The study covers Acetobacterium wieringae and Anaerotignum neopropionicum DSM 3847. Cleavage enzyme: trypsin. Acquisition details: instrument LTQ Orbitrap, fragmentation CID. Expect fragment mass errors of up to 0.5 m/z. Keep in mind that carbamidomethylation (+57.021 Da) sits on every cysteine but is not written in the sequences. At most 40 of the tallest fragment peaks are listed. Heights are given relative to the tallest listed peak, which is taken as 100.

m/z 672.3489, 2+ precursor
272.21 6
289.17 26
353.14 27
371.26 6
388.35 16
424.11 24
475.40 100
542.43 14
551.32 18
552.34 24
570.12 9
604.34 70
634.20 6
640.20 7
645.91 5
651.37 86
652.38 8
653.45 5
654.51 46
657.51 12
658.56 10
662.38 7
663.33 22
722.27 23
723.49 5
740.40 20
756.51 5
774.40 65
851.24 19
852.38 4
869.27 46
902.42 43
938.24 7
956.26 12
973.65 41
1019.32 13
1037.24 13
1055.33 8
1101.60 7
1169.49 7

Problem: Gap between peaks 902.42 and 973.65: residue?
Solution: Observed 71.23, residue mass 71.04, matched to alanine (A).

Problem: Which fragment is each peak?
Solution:
* 289.17 = y2
* 388.35 = y3
* 475.40 = y4
* 604.34 = y5
* 774.40 = y7
* 902.42 = y8
* 973.65 = y9
* 1101.60 = y10
* 551.32 = y10^2
* 570.12 = b5
* 740.40 = b7
* 869.27 = b8
* 1055.33 = b10
* 1169.49 = b11
* 272.21 = y2-NH3
* 756.51 = y7-H2O
* 353.14 = b3-H2O
* 424.11 = b4-H2O
* 552.34 = b5-H2O
* 651.37 = b6-H2O
* 722.27 = b7-H2O
* 851.24 = b8-H2O
* 542.43 = a5 or y10-H2O^2
* 663.33 = precursor-H2O^2

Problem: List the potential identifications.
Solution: ELQAQVAESVNR
ID confidence: 99%

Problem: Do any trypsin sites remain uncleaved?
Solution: No.

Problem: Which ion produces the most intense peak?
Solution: The ion y4 gives the peak at m/z 475.40; it corresponds to the last 4 residues (SVNR), charge 1+.